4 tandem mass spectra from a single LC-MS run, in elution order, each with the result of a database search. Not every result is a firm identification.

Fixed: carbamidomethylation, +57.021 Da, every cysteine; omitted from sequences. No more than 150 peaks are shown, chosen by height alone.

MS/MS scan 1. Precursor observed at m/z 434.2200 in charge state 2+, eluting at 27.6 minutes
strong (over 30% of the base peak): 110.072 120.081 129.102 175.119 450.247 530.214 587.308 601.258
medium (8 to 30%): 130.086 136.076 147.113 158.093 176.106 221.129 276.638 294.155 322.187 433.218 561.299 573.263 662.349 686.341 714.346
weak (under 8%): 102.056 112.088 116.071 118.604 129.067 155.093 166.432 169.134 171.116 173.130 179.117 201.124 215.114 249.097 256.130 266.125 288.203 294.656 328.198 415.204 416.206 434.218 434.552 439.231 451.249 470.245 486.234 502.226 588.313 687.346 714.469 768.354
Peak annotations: no assignments
Best match: unidentified

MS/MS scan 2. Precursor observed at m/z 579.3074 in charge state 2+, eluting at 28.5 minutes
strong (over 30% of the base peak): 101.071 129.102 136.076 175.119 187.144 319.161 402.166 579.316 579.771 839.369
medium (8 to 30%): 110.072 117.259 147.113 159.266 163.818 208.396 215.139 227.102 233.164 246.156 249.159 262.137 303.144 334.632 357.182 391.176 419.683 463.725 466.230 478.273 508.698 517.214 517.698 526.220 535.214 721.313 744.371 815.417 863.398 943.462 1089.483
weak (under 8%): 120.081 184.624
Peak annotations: 175.119 [y1], 478.273 [y4], 744.371 [y6], 815.417 [y7], 943.462 [y8], 215.139 [b2], 463.725 [y8-NH3^2], 187.144 [a2], 101.071 [immonium Q], 110.072 [immonium H], 120.081 [immonium F]
Best match: TIQAHEGFVR (0.85)
Formula: C51H80N16O15 | Error: +1.2 ppm

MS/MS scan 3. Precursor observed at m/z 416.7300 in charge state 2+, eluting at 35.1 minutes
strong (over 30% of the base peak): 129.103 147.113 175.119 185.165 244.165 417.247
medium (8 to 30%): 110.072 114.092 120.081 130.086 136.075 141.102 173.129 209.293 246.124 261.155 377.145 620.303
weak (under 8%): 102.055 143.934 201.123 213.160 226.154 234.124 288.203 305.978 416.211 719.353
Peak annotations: 147.113 [y1], 244.165 [y2], 620.303 [y5], 213.160 [b2], 129.103 [y1-H2O], 130.086 [y1-NH3], 226.154 [y2-H2O], 185.165 [a2], 377.145 [int(NFD)], 120.081 [immonium F]
Best match: IVNFDPK (0.55)

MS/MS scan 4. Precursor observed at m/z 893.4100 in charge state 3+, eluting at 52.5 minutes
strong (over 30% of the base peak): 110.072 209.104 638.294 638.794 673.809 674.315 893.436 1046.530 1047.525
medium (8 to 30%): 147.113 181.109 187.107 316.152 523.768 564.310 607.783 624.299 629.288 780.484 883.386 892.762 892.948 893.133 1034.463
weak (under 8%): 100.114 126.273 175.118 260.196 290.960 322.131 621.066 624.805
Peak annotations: no assignments
Best match: no reliable match

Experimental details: Species: Homo sapiens. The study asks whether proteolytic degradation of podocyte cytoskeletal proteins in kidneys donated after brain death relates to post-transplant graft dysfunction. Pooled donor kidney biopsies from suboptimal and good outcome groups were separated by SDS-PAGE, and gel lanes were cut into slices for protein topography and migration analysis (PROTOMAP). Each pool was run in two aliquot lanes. The sample: run type: fraction series; material: kidney cortex biopsy, pooled; fraction: gel slice 14. The protease here was trypsin. Data were collected on Q Exactive HF.